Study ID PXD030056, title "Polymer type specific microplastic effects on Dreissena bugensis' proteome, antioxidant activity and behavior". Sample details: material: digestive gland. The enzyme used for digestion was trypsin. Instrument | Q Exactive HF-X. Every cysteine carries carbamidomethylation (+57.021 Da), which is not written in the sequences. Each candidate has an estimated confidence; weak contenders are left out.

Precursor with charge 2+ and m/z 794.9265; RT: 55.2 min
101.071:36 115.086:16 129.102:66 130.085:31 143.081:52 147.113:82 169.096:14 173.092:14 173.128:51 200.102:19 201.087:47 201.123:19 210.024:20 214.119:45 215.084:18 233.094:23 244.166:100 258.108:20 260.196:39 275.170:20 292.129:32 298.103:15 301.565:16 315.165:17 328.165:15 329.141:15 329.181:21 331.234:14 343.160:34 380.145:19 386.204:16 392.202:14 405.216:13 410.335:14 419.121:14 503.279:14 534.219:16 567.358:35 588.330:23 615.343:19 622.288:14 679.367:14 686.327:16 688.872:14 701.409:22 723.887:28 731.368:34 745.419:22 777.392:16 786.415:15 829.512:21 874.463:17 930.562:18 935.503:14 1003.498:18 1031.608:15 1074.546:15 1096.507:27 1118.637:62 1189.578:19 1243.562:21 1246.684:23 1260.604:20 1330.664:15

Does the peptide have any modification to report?
No, nothing to report.

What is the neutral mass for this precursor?
The neutral mass is 1587.838 Da, from (m/z − 1.00728) × 2.

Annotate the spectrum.
y1 +K at 147.113 | y2 +I at 260.196 | y3 +A at 331.234 | y5 +EQ at 588.330 | y6 +L at 701.409 | y7 +K at 829.512 | y8 +T at 930.562 | y9 +T at 1031.608 | y10 +S at 1118.637 | y11 +Q at 1246.684 | y13++ +AE at 723.887 | b2 +AA at 143.081 | b3 +A at 214.119 | b4 +E at 343.160 | y1-H2O at 129.102 | y1-NH3 at 130.085 | y11-NH3++ at 615.343 | y12-H2O++ at 679.367 | a2 at 115.086 | a4 at 315.165 | precursor-NH3++ at 786.415 | imm Q at 101.071

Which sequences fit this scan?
{"AAAEQSTTKLEQAIK": 0.99}

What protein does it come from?
Uncharacterized protein (DPMN_127737, A0A9D4H2K2, Dreissena polymorpha), residues 219 to 233.